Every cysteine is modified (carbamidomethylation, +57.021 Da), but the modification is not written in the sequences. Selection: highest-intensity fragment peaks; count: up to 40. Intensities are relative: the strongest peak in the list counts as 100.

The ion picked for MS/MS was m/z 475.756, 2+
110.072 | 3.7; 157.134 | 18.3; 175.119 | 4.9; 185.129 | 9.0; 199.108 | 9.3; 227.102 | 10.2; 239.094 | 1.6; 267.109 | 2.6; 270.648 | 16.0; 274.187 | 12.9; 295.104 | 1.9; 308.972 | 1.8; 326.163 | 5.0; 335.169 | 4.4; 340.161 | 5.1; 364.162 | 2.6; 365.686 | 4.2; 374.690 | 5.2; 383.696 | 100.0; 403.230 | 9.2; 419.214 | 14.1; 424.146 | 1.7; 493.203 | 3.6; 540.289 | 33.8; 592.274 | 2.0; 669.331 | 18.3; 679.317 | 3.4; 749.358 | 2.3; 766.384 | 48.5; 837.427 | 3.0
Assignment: LAPEHEVR
How sure: 0.99
Elemental formula: C41H67N13O13 | Calculated monoisotopic mass: 949.4981 Da | Intensity explained: 95% | Protein's organism: Homo sapiens | Measured neutral mass: 949.497 Da | Order not shown by the fragments: none
Fragment matches:
ion	m/z
imm(H)	110.072
a(2)	157.134
y(1)	175.119
b(2)	185.129
internal PE-CO	199.108
internal PE	227.102
internal EH	267.109
y(4) 2+	270.648
y(2)	274.187
y(5)-H2O 2+	326.163
y(5) 2+	335.169
internal PEH	364.162
y(6)-H2O 2+	374.690
y(6) 2+	383.696
y(3)	403.230
y(7) 2+	419.214
internal PEHE	493.203
y(4)	540.289
internal PEHEV	592.274
y(5)	669.331
y(6)-NH3	749.358
y(6)	766.384
y(7)	837.427

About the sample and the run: Sample: Homo sapiens. MS2 fragmentation method: HCD.